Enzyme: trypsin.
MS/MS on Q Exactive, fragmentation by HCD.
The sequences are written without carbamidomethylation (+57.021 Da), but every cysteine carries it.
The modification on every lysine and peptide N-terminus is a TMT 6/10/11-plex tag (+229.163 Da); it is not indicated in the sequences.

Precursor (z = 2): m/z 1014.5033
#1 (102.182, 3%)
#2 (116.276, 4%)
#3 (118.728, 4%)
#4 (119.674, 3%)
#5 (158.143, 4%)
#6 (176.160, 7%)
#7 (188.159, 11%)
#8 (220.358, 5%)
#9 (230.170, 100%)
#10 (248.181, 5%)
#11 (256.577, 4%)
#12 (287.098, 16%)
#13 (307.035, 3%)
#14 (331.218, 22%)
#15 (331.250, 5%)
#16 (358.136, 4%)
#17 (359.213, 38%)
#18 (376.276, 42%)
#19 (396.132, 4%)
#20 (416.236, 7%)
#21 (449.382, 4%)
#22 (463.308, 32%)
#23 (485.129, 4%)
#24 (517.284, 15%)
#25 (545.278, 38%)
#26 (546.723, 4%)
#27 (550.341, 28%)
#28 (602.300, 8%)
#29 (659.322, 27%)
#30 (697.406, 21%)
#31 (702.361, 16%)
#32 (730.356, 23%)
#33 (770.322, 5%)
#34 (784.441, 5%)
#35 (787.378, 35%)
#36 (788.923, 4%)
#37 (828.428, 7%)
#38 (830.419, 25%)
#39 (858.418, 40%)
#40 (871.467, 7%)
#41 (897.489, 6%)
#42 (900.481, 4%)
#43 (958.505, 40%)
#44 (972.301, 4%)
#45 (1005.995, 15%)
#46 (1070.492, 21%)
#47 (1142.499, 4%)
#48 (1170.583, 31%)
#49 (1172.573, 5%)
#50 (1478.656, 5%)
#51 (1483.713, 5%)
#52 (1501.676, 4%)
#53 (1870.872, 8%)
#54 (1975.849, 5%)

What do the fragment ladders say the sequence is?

Precursor m/z 1014.5033, charge 2+, neutral mass 2026.992 Da.

Start at 19.018 (water plus a proton) and follow the y series from the C-terminus:
y1 376.276: +357.258 = K(+229.16)
y2 463.308: +87.032 = S
y3 550.341: +87.033 = S
y4 697.406: +147.065 = F
y5 784.441: +87.035 = S
y6 871.467: +87.026 = S
y7 958.505: +87.038 = S
y9 1170.583: +212.078 = maybe D + P; order not shown
y 1483.713: +313.130 = an unresolved gap
End of the y ladder to MH+: 544.29 = maybe E + W, after taking off the terminal +229.16; order not shown

b ladder as read from the N-terminus, with a proton (1.007) as the base:
b1 359.213: +358.206 = E with the terminal +229.16
b2 416.236: +57.023 = G
b3 545.278: +129.042 = E
b4 602.300: +57.022 = G
b5 659.322: +57.022 = G
b6 730.356: +71.034 = A
b7 787.378: +57.022 = G
b8 858.418: +71.040 = A
b10 1070.492: +212.074 = maybe D + P; order not shown
b 1478.656: +408.164 = an unresolved gap
Between the last b ion and the whole peptide (MH+ - H2O): 531.33 = an unresolved gap

From these steps alone: EGEGGAGA<212.074>SSSFSSK.

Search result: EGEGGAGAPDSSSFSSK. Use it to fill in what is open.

- PD: calculated 212.080, observed 212.074
Peptide mass: 2026.985 Da (calculated).

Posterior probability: 99%
Fragment matches: 230.170 = intact tag | 331.218 = a1 | 359.213 = b1 | 376.276 = y1 | 416.236 = b2 | 463.308 = y2 | 517.284 = a3 | 545.278 = b3 | 550.341 = y3 | 602.300 = b4 | 659.322 = b5 | 697.406 = y4 | 702.361 = a6 | 730.356 = b6 | 784.441 = y5 | 787.378 = b7 | 830.419 = a8 | 858.418 = b8 | 871.467 = y6 | 958.505 = y7 | 1005.995 = parent-NH3^2+ | 1070.492 = b10 | 1170.583 = y9 | 1478.656 = b14 | 1483.713 = y14